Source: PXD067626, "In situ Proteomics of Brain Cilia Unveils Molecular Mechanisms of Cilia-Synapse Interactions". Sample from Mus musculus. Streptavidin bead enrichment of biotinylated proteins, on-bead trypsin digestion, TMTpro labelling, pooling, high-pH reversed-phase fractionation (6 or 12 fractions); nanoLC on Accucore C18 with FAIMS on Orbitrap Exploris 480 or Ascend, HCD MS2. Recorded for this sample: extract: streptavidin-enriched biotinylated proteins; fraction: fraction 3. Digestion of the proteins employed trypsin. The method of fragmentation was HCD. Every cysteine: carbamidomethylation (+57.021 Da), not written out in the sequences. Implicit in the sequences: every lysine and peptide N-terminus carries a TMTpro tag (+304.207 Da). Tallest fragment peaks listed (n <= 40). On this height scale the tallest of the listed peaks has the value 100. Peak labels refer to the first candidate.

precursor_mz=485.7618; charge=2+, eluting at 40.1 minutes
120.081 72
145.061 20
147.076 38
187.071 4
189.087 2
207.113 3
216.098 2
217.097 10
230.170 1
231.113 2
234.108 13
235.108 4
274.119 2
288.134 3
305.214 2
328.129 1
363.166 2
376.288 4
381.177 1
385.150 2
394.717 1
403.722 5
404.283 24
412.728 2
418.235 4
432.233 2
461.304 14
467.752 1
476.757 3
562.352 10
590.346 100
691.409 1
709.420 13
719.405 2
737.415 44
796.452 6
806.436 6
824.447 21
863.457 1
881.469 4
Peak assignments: {"y2": 147.076, "y3": 234.108, "y4": 381.177, "b1": 404.283, "b2": 461.304, "b3": 590.346, "b4": 737.415, "b5": 824.447, "b6": 881.469, "y3-H2O": 216.098, "y4-H2O": 363.166, "b4-H2O": 719.405, "b5-H2O": 806.436, "b6-H2O": 863.457, "a1": 376.288, "a3": 562.352, "a4": 709.420, "a5": 796.452, "prec-H2O^2": 476.757, "internal SG": 145.061, "internal GE": 187.071, "internal FS-CO": 207.113, "internal FS-H2O": 217.097, "internal FS": 235.108, "immonium F": 120.081, "cleaved tag": 305.214}
Likeliest peptide: VGEFSGA (99%)
Chemical formula: C37[13C]7H68N8[15N]2O14
Share of listed intensity explained: 93%
Cleavages seen: 6 of 6
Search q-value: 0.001
Precursor neutral mass: 969.509 Da
Termini: one end was not made by the enzyme
Order not fixed by the main ion series: none